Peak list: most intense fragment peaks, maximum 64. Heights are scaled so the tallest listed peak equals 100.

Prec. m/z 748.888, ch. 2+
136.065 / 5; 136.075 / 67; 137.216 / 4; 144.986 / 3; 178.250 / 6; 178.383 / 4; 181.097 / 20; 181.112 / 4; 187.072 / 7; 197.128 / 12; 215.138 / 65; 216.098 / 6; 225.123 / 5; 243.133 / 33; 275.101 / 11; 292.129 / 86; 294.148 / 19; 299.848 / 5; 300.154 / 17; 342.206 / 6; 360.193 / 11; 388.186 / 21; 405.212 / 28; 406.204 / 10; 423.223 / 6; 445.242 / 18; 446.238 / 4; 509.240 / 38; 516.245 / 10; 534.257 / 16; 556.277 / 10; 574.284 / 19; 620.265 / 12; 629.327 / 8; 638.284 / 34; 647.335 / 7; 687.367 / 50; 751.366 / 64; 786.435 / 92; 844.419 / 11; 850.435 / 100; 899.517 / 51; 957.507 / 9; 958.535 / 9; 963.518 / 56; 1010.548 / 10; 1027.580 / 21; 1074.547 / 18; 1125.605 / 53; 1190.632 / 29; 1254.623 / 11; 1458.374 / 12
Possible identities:
  EIYQIVLESQM(+15.99)K | firm
Modified residues: oxidation on M11; Chemical formula: C66H109N15O22S; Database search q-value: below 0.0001; Precursor neutral mass: 1495.761 Da; Residues the ladder does not order: E1-I2, Y3-Q4, S9-Q10, M11-K12
What each peak is: 136.075 (immonium Y), 215.138 (a2), 216.098 (SQ internal), 225.123 (b2-H2O), 243.133 (b2), 292.129 (YQ internal), 294.148 (y2), 388.186 (b3-H2O), 405.212 (IYQ internal), 445.242 (y4-CH4SO), 509.240 (y4), 516.245 (b4-H2O), 534.257 (b4), 574.284 (y5-CH4SO), 620.265 (y5-H2O), 629.327 (b5-H2O), 638.284 (y5), 647.335 (b5), 687.367 (y6-CH4SO), 751.366 (y6), 786.435 (y7-CH4SO), 850.435 (y7), 899.517 (y8-CH4SO), 963.518 (y8), 1027.580 (y9-CH4SO), 1074.547 (y9-NH3)

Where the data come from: Species sampled: Staphylococcus aureus. Proteins were cut into peptides with trypsin. Tandem mass spectra were obtained on Orbitrap Fusion Lumos.